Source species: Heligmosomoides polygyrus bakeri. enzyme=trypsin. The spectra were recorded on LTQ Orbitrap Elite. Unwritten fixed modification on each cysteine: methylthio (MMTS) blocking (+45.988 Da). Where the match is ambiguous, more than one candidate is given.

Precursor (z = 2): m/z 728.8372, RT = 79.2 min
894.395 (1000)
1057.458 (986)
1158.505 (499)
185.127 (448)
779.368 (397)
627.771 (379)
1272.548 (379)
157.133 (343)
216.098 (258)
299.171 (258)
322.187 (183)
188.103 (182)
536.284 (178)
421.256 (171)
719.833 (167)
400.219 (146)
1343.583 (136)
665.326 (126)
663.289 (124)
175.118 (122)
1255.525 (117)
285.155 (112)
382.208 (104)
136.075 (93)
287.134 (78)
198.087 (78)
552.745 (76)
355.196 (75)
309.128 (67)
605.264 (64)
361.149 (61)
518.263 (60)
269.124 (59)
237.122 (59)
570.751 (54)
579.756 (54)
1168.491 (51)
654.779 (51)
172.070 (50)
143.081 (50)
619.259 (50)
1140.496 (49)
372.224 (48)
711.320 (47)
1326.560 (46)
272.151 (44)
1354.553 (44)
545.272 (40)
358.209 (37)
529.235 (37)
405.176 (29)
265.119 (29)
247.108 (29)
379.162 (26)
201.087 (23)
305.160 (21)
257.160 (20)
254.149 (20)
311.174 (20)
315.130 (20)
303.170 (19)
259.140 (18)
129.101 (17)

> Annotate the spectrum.
136.075 [Imm-Y]; 157.133 [a2]; 175.118 [y1]; 185.127 [b2]; 188.103 [NT-CO internal]; 198.087 [NT-H2O internal]; 216.098 [NT internal]; 237.122 [TY-CO internal]; 247.108 [TY-H2O internal]; 265.119 [TY internal]; 269.124 [ANT-H2O internal]; 287.134 [ANT internal]; 299.171 [b3]; 305.160 [y2-NH3]; 322.187 [y2]; 361.149 [NTY-H2O internal]; 372.224 [a4]; 379.162 [NTY internal]; 382.208 [b4-H2O]; 400.219 [b4]; 421.256 [y3]; 529.235 [y8²⁺]; 536.284 [y4]; 545.272 [b5-H2O]; 570.751 [y9-H2O²⁺]; 579.756 [y9²⁺]; 627.771 [y10-H2O²⁺]; 663.289 [y11-H2O²⁺]; 665.326 [y5]; 719.833 [prec-H2O²⁺]; 779.368 [y6]; 894.395 [y7]; 1057.458 [y8]; 1140.496 [y9-H2O]; 1158.505 [y9]; 1255.525 [y10-NH3]; 1272.548 [y10]; 1326.560 [y11-NH3]; 1343.583 [y11]

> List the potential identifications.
{"LANTYDNEDVFR": "almost certain"}

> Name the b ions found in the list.
b2, b3 and b4.

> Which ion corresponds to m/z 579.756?
m/z 579.756 corresponds to y9²⁺, i.e. the last 9 residues (TYDNEDVFR), charge 2+.